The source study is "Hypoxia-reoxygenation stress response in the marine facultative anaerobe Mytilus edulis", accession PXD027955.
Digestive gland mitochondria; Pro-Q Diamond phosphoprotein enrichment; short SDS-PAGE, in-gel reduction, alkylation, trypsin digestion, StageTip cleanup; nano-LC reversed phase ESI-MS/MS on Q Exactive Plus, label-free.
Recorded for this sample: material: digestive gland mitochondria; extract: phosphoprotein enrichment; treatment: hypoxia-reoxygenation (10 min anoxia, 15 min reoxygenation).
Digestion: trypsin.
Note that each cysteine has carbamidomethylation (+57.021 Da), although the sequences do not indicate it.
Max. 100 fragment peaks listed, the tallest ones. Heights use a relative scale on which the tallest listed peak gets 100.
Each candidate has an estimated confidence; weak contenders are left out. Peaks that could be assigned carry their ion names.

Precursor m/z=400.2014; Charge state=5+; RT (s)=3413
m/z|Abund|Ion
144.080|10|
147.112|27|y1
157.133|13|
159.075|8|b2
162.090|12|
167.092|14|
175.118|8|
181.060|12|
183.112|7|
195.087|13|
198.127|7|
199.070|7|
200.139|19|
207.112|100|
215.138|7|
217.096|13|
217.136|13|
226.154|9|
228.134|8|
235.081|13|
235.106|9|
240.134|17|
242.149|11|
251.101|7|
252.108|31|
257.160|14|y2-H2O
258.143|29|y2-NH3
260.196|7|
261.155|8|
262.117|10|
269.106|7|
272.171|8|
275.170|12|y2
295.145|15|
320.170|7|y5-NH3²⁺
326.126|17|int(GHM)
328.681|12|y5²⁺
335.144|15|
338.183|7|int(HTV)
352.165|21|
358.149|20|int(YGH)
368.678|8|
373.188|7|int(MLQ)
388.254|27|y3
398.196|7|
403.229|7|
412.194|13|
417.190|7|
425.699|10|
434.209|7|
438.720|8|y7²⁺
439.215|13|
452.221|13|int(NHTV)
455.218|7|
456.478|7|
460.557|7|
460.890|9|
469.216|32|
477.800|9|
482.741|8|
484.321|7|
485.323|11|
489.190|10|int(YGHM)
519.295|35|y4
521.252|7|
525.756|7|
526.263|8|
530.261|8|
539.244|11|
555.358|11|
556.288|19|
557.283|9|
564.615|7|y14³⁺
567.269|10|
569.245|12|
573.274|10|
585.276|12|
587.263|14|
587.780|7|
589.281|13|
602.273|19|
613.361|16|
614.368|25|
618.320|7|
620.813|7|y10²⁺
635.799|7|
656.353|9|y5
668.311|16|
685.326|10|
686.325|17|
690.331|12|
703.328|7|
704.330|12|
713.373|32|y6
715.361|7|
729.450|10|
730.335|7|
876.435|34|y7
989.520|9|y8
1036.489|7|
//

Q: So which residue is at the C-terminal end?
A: Lysine, symbol K.

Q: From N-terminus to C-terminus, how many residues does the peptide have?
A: A total of 17 residues.

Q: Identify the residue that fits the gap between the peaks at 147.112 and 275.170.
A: The gap is 128.058, which matches glutamine (Q), residue mass 128.059.

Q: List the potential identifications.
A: ASFNHTVHNLYGHMLQK 99%

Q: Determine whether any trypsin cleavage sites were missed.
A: No.

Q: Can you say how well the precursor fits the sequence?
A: The calculated m/z comes out at 400.2020, for an error of -1.6 ppm.